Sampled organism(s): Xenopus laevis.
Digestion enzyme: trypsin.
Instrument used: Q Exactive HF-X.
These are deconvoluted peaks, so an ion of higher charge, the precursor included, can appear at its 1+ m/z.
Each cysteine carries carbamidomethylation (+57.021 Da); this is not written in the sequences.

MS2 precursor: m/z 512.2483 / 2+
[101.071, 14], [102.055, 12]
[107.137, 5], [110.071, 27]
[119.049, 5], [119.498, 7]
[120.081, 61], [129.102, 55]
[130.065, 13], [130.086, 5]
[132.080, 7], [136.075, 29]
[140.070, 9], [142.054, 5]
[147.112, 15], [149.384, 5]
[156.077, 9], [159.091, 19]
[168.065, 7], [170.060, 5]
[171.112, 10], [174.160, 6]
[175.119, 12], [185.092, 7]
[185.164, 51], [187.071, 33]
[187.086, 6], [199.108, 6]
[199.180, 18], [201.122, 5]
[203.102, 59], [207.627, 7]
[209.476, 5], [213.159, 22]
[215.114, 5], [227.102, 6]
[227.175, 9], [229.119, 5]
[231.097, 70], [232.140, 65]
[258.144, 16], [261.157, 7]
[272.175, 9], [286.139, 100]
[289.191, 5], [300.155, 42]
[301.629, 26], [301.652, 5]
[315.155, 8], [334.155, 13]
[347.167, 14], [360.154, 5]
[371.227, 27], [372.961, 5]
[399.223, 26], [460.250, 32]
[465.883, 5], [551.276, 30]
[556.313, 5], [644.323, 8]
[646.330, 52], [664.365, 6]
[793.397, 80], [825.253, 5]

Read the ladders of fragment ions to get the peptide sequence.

The 2+ precursor at m/z 512.2483 corresponds to a neutral mass of 1022.482 Da.

The y-ion series, read from the C-terminus, with a start of 19.018 (water plus a proton):
y1 175.119: +156.101 = R
y2 232.140: +57.021 = G
y3 347.167: +115.027 = perhaps D
y4 460.250: +113.083 = L/I
y5 646.330: +186.080 = W
y6 793.397: +147.067 = F
How far from the last y ion to MH+? 230.09 = a gap that could be E + T, or M + V

The steps fix [gap 230.09]FWL[gap 115.027]GR, where a mass stands for residues that they leave open. Any L could be I.

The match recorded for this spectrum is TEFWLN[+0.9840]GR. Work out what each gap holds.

Gap 230.09 -> TE (230.090)
Gap 115.027 -> N[+0.9840] (115.027)
Its calculated mass is 1022.482 Da, and the precursor gives 1022.482.

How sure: 0.99
Matched peaks: E immonium at 102.06; F immonium at 120.08; W immonium at 159.09; y1 at 175.12; a2 at 203.10; y2-NH3 at 215.11; b2 at 231.10; y2 at 232.14; internal-LN[+0.9840]G at 286.14; y5-NH3^2+ at 315.16; y3 at 347.17; b3-H2O at 360.15; y4 at 460.25; y5 at 646.33; y6 at 793.40